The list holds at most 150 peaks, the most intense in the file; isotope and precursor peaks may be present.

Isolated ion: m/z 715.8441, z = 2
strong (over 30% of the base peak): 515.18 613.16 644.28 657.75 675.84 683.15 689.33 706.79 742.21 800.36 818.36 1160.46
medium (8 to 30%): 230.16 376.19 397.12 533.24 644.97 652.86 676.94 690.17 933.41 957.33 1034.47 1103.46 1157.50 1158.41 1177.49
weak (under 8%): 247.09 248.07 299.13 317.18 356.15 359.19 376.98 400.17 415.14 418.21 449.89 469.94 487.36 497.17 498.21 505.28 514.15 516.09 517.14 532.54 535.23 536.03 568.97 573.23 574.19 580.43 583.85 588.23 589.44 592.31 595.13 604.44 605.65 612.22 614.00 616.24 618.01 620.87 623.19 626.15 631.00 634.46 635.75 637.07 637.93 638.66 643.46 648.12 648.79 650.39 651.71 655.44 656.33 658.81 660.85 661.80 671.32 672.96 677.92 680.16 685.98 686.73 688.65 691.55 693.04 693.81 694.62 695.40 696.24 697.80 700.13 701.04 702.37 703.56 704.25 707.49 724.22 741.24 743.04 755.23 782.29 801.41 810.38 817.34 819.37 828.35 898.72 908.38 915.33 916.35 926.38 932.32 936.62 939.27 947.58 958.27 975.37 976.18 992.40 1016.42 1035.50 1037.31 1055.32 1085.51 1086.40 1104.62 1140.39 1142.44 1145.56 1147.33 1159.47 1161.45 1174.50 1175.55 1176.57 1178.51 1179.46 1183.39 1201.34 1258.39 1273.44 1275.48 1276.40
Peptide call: [+229.1629]-S[+79.9663]TDEPSEK[+229.1629]
Probability: 98%
Chemical formula: C51[13C]8H98N11[15N]2O25P
Calculated monoisotopic mass: 1429.6744 Da
Intensity explained: 50%
Observed mass: 1429.674 Da
Order taken from the database: none
Assigned peaks: 376.19 [y1] | 397.12 [b1] | 400.17 [b2-H3PO4] | 505.28 [y2] | 515.18 [b3-H3PO4] | 516.09 [b3-H3PO4 13C] | 592.31 [y3] | 613.16 [b3] | 614.00 [b3 13C] | 644.28 [b4-H3PO4] | 671.32 [y4-H2O] | 689.33 [y4] | 690.17 [y4 13C] | 706.79 [precursor-H2O++] | 742.21 [b4] | 743.04 [b4 13C] | 818.36 [y5] | 819.37 [y5 13C] | 828.35 [b6-H3PO4] | 915.33 [y6-H2O] | 933.41 [y6] | 957.33 [b7-H3PO4] | 958.27 [b7-H3PO4 13C] | 1016.42 [y7-H2O] | 1034.47 [y7] | 1035.50 [y7 13C] | 1037.31 [b7-H2O] | 1055.32 [b7]

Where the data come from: Species: Homo sapiens. Recorded for this sample: material: liver biopsy; clinical group: chronic hepatitis C virus infection; treatment: before and after direct-acting antiviral therapy mixed in TMT plex. These spectra were measured on Orbitrap Fusion. Fragments were measured at unit resolution, so match them within 0.5 m/z.